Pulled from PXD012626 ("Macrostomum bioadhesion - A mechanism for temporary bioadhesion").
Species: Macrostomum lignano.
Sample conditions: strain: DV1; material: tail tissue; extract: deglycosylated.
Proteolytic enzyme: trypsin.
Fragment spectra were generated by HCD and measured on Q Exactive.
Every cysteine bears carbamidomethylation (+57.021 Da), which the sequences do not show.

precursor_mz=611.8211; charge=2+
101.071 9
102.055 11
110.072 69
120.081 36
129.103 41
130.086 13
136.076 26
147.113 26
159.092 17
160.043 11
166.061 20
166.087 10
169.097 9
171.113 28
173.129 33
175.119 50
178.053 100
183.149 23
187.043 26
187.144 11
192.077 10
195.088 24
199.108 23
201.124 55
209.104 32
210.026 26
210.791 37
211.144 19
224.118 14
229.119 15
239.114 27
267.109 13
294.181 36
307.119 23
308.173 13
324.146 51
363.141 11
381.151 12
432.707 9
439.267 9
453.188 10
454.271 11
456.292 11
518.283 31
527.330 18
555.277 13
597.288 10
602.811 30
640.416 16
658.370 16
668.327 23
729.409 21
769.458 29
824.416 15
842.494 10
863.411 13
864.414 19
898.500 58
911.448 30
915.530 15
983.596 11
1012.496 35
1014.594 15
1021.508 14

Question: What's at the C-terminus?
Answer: K (lysine).

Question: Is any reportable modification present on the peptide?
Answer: None to report.

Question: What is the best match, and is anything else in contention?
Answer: LPTSGVASTDFK [99%]

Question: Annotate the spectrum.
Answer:
m/z 120.081: Imm-F
m/z 129.103: y1-H2O
m/z 130.086: y1-NH3
m/z 147.113: y1
m/z 183.149: a2
m/z 211.144: b2
m/z 294.181: y2
m/z 555.277: y11^2
m/z 597.288: y5
m/z 602.811: precursor-H2O^2
m/z 668.327: y6
m/z 824.416: y8
m/z 911.448: y9
m/z 1012.496: y10